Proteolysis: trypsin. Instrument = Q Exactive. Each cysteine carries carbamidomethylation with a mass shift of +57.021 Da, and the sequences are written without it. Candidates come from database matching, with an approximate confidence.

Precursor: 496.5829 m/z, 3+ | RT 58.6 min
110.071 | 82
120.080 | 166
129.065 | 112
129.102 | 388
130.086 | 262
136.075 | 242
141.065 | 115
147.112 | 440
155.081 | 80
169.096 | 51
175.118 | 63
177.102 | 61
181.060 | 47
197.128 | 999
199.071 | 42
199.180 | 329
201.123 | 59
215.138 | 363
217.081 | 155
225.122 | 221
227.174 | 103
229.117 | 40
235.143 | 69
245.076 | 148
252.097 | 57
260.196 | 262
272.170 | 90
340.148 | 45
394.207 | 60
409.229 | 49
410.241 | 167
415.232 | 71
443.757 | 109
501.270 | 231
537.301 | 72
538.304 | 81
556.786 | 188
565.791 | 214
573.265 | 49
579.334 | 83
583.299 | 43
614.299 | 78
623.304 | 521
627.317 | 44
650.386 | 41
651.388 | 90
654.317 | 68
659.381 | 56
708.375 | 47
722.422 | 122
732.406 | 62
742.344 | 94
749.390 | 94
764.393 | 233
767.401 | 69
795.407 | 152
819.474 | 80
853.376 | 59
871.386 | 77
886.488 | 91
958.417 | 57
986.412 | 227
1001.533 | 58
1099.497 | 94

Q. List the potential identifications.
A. ELDEDNIRNELK
Confidence: confident
Not ruled out: none

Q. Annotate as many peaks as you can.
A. y1-H2O 129.102, y1-NH3 130.086, y1 147.112, a2 215.138, b2-H2O 225.122, y2 260.196, b3-H2O 340.148, y7^2 443.757, y8^2 501.270, y9-H2O^2 556.786, y9^2 565.791, y10-H2O^2 614.299, y10^2 623.304, y5 659.381, y8 1001.533, b9 1099.497

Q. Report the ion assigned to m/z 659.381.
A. The m/z 659.381 peak is y5, meaning the last 5 residues (RNELK), charge 1+.

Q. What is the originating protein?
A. Coactosin-like protein (COTL1, A0A671UQZ4), residues 119 to 130.